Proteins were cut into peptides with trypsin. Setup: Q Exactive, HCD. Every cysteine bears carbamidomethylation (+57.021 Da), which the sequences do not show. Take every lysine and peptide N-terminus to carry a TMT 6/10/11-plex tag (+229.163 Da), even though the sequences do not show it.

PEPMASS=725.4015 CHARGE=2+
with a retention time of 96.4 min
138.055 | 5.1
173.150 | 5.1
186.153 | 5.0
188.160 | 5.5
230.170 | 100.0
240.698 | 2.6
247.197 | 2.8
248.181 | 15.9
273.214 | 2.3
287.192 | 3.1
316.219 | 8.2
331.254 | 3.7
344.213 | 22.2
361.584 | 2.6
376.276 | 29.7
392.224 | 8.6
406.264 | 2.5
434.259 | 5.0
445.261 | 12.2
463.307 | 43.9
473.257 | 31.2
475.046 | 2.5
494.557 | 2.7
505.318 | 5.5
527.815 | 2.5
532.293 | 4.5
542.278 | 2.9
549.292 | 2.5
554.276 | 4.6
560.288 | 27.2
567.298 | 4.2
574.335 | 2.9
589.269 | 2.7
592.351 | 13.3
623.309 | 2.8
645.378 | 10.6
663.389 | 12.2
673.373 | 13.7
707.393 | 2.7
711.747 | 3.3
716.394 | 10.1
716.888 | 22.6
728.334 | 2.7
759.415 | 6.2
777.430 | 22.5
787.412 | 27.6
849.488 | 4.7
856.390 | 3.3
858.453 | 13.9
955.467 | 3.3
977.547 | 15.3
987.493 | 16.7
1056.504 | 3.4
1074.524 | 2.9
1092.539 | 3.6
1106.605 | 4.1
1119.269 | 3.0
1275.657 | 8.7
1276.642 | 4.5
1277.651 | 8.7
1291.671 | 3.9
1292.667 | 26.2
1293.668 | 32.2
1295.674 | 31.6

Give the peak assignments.
230.170 cleaved tag; 316.219 a1; 344.213 b1; 376.276 y1; 445.261 a2; 463.307 y2; 473.257 b2; 532.293 a3; 542.278 b3-H2O; 560.288 b3; 574.335 y3-H2O; 592.351 y3; 645.378 y4-H2O; 663.389 y4; 673.373 b4; 716.394 p-H2O++; 716.888 p-NH3++; 759.415 y5-H2O; 777.430 y5; 787.412 b5; 858.453 b6; 977.547 y7; 987.493 b7; 1074.524 b8

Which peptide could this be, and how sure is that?
NESLNAESK - secure, 99%

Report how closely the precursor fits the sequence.
Theoretical m/z 725.4011; mass error +0.5 ppm.

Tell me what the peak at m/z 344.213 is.
m/z 344.213 represents b1, namely the first residue (N), charge 1+.

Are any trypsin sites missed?
The peptide contains none.